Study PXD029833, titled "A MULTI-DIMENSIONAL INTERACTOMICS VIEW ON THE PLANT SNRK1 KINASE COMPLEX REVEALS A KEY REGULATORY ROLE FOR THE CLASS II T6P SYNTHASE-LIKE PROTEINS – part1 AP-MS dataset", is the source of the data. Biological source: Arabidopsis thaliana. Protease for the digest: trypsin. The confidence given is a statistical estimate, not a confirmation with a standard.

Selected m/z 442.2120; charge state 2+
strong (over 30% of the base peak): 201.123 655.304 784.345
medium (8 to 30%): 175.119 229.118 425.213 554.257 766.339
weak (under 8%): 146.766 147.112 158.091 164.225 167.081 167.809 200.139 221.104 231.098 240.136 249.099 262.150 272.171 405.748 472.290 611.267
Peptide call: VETEYSR
Confidence: confident
Mods: none
Calculated mass: 882.4083 Da
Precursor error: +1.3 ppm
Explained intensity: 82%
Bonds covered: 6 of 6
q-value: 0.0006
Residues the ladder does not order: none
Annotation: 175.119 -> y1+, 262.150 -> y2+, 425.213 -> y3+, 554.257 -> y4+, 655.304 -> y5+, 784.345 -> y6+, 229.118 -> b2+, 158.091 -> y1-NH3+, 766.339 -> y6-H2O+, 201.123 -> a2+, 231.098 -> internal ET